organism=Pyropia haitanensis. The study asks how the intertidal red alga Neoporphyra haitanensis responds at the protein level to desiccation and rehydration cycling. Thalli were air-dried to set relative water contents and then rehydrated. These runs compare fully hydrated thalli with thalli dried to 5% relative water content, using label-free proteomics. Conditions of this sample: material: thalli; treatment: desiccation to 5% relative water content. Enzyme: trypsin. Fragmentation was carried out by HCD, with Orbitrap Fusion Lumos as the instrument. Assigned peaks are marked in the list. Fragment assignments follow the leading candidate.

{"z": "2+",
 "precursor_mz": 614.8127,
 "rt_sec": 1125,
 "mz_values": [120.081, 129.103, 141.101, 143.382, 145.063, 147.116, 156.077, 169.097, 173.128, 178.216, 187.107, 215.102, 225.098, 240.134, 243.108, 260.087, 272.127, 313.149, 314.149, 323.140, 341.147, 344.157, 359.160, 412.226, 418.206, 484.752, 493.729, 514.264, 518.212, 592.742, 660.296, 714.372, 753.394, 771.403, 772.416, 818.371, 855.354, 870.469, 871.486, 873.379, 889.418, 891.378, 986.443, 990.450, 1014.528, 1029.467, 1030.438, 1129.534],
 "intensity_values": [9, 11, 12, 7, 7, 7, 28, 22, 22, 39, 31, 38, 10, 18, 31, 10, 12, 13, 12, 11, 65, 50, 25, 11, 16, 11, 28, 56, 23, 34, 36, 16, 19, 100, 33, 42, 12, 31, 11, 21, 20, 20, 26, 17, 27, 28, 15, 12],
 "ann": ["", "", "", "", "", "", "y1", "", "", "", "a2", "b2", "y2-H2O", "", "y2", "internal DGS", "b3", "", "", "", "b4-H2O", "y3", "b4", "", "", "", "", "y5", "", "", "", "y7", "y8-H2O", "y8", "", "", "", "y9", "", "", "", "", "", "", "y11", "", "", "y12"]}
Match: VDGSVGTVGITSH
Conf.: 99%
Modified residues: none
Calculated monoisotopic mass: 1227.6095 Da
Precursor error: +1.1 ppm
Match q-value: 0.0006
Source protein: Uncharacterized protein (I4F81_004963, A0ACC3BXF7)
Residues: 63-75